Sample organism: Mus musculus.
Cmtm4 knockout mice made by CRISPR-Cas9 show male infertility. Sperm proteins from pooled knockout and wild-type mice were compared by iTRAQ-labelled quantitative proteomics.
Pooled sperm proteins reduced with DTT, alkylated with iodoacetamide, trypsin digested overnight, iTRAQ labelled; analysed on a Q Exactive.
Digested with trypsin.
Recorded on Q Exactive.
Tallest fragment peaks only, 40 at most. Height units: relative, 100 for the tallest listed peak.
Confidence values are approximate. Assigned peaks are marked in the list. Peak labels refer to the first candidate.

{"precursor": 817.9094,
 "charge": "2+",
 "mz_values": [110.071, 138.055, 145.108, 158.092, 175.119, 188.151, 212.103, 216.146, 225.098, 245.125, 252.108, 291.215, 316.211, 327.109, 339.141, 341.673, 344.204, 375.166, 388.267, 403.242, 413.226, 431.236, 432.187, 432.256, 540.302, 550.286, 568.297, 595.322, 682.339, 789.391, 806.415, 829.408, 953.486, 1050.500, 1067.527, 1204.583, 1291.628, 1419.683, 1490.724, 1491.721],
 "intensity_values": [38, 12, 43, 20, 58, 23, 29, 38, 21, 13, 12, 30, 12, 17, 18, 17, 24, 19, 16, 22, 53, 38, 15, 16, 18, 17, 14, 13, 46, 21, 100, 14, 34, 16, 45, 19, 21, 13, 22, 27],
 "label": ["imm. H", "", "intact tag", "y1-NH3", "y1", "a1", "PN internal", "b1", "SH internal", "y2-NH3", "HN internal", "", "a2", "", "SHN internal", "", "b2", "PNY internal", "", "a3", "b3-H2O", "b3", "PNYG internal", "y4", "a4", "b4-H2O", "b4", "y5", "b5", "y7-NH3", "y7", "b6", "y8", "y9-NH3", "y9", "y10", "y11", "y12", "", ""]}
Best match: [iTRAQ4plex]-AQSHNFPNYGLSR
Reliability: high
PTMs: an iTRAQ 4-plex tag on the N-terminus | Matched intensity: 87% | Backbone bonds with an ion: 9 of 12 | Precursor neutral mass: 1633.804 Da